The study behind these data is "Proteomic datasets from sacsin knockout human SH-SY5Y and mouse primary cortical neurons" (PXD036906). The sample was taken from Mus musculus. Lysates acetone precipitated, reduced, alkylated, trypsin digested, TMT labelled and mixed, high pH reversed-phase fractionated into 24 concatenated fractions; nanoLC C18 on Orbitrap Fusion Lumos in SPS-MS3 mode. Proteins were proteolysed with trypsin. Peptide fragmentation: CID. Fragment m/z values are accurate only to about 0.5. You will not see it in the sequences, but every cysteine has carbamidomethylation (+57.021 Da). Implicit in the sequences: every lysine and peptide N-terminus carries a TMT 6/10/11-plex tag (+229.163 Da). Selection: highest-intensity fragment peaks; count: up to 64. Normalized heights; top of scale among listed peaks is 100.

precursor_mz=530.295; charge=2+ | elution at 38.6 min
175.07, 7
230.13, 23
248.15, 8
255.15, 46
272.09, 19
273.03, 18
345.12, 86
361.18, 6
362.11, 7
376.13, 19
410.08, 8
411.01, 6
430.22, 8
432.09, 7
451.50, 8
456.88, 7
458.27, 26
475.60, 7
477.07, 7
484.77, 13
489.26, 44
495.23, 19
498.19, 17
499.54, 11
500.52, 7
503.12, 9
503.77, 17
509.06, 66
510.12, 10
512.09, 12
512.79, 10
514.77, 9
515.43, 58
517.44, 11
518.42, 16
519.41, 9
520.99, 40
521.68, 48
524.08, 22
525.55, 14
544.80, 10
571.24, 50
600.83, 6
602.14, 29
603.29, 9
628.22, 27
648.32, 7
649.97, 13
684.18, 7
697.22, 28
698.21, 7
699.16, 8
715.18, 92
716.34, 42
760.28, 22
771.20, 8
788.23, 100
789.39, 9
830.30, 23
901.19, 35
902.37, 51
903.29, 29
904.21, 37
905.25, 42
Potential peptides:
#1 DLLGCPR (confidence 99%)
Modified residues: only the fixed ones
Elemental formula: C42[13C]4H79N12[15N]O13S
Monoisotopic mass: 1058.5746 Da
Intensity explained: 40%
Cleavages seen: 6 of 6
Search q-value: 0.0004
Source protein: LON peptidase N-terminal domain and ring finger 2 (Lonrf2, F6ZE64)
Protein's organism: Mus musculus
Measured neutral mass: 1058.575 Da
Order not shown by the fragments: none
Fragment ions: 175.07: y1, 272.09: y2, 432.09: y3, 489.26: y4, 602.14: y5, 715.18: y6, 345.12: b1, 458.27: b2, 571.24: b3, 628.22: b4, 788.23: b5, 430.22: a2, 520.99: parent-H2O++, 603.29: y5 iso1, 716.34: y6 iso1, 789.39: b5 iso1